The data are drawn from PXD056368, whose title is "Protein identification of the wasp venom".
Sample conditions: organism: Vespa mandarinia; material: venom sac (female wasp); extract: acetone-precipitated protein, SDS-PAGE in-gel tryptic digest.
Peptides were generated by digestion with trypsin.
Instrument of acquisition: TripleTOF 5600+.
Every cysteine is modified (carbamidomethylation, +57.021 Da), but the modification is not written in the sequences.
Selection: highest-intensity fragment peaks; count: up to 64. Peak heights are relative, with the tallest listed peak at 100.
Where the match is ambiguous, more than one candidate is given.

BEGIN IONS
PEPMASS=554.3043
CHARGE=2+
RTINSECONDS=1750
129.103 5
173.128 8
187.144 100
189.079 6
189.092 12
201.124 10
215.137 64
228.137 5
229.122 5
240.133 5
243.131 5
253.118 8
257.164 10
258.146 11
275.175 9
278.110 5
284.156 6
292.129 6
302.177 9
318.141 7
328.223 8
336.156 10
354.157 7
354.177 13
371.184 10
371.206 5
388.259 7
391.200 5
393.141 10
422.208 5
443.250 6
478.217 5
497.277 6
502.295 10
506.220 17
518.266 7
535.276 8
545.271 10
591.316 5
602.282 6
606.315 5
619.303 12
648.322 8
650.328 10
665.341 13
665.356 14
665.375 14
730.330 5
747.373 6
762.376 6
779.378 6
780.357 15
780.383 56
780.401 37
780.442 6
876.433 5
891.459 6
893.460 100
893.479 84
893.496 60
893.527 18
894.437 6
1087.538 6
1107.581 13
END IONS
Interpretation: TLLDYNIQK (confidence 0.99)
Mods: none | Elemental formula: C50H82N12O16 | Monoisotopic mass: 1106.5972 Da | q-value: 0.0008 | Measured neutral mass: 1106.594 Da | Order not shown by the fragments: T1-L2, Q8-K9
Peak annotations: 129.103 y1-H2O, 187.144 a2, 215.137 b2, 258.146 y2-NH3, 275.175 y2, 328.223 b3, 388.259 y3, 391.200 int. YNI, 393.141 int. DYN, 443.250 b4, 502.295 y4, 606.315 b5, 648.322 y5-NH3, 665.356 y5, 762.376 y6-H2O, 780.383 y6, 876.433 y7-NH3, 893.479 y7